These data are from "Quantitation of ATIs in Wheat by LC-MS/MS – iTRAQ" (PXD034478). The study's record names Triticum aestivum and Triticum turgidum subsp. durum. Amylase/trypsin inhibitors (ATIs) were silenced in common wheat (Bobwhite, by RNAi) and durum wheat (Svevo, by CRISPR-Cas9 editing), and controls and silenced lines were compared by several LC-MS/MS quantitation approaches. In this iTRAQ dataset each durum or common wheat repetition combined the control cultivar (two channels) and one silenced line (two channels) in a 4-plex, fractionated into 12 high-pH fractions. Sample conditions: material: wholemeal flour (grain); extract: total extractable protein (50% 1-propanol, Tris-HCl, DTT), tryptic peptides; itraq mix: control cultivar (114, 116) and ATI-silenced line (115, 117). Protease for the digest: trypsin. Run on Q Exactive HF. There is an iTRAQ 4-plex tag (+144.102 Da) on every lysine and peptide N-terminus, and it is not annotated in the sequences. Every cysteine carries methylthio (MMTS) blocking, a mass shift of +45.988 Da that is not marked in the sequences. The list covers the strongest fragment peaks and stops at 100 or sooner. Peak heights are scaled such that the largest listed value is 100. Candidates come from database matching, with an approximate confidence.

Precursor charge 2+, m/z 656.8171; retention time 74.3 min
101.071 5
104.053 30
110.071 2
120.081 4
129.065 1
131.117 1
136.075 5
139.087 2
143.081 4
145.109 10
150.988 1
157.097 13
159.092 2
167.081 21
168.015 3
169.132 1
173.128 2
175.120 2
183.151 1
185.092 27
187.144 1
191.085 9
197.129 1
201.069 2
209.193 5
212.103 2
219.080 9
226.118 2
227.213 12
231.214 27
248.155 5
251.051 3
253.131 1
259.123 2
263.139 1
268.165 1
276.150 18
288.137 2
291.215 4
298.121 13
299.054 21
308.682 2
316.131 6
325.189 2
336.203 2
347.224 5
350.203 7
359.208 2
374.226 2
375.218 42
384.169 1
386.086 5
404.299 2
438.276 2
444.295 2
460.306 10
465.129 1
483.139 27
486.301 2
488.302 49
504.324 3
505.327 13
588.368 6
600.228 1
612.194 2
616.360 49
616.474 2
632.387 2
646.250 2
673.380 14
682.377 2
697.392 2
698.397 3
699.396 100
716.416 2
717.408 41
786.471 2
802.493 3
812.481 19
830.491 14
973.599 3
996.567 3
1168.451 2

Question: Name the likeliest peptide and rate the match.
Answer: MVLQTLPSMC
Estimated probability: 0.99

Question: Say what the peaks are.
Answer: 168.015: y1 | 299.054: y2 | 386.086: y3 | 483.139: y4 | 276.150: b1 | 375.218: b2 | 488.302: b3 | 616.360: b4 | 717.408: b5 | 830.491: b6 | 465.129: y4-H2O | 699.396: b5-H2O | 812.481: b6-H2O | 996.567: b8-H2O | 248.155: a1 | 347.224: a2 | 460.306: a3 | 588.368: a4 | 802.493: a6 | 157.097: int PS-CO | 167.081: int PS-H2O | 185.092: int PS | 191.085: int SM-CO | 201.069: int SM-H2O | 219.080: int SM | 298.121: int PSM-H2O | 316.131: int PSM | 101.071: Imm-Q | 104.053: Imm-M | 145.109: intact tag